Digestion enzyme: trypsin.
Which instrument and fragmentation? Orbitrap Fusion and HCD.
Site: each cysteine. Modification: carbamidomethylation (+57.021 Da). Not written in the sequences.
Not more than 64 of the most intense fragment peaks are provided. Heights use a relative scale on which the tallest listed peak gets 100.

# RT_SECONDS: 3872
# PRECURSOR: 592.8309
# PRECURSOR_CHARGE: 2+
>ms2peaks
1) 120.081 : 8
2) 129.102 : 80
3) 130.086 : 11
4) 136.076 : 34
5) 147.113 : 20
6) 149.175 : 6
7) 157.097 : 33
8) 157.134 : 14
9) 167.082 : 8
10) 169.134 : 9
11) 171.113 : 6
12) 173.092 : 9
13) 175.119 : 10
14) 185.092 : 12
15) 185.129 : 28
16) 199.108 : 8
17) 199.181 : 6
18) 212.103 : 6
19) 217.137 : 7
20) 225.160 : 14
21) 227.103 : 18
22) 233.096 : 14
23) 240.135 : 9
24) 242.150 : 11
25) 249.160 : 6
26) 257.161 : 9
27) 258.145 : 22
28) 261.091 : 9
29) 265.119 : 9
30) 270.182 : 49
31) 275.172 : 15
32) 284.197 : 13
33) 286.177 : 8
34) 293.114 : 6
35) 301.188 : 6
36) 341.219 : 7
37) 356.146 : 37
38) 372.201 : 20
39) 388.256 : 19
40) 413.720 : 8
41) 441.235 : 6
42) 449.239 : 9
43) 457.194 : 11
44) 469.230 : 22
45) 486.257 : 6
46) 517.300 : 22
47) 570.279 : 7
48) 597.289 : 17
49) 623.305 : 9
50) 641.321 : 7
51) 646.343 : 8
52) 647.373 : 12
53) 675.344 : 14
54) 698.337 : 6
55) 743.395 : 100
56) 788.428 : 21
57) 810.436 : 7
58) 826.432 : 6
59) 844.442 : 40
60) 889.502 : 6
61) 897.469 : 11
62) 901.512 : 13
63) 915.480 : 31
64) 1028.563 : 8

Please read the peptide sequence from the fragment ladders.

From precursor m/z 592.8309 and charge 2+, the neutral mass comes to 1183.647 Da.

With water plus a proton (19.018) as the starting point, the y ladder from the C-terminus reads:
y1 147.113: +128.095 = K
y2 275.172: +128.059 = Q
y3 388.256: +113.084 = L/I
y4 517.300: +129.044 = E
y5 646.343: +129.043 = E
y6 743.395: +97.052 = P
y7 844.442: +101.047 = T
y8 915.480: +71.038 = A
y9 1028.563: +113.083 = L/I
Final y -> MH+: 156.09 = maybe R, or G + V; order not shown

b ladder, read from the N-terminal end, beginning with a proton (1.007):
b(n) 157.097: +156.090 = maybe R, or G + V; order not shown
b(n) 270.182: +113.085 = L/I
b(n) 341.219: +71.037 = A

From these steps alone: {156.090}LATPEELQK. Read L as L or I.

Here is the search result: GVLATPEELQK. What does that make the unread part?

156.090 Da is GV, whose residues add up to 156.090.
The peptide's calculated mass is 1183.645 Da.

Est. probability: 99%
Ion assignments:
147.113: y1+
275.172: y2+
388.256: y3+
517.300: y4+
646.343: y5+
743.395: y6+
372.201: y6++
844.442: y7+
915.480: y8+
1028.563: y9+
157.097: b2+
270.182: b3+
341.219: b4+
130.086: y1-NH3+
257.161: y2-H2O+
258.145: y2-NH3+
826.432: y7-H2O+
413.720: y7-H2O++
897.469: y8-H2O+
449.239: y8-H2O++
129.102: a2+
157.134: int(LA-CO)
171.113: int(TP-CO)
173.092: int(AT)
185.129: int(LA)
199.108: int(TP)
227.103: int(PE)
242.150: int(LQ)
284.197: int(VLA)
286.177: int(LAT)
356.146: int(PEE)
457.194: int(TPEE)
469.230: int(PEEL)
597.289: int(PEELQ)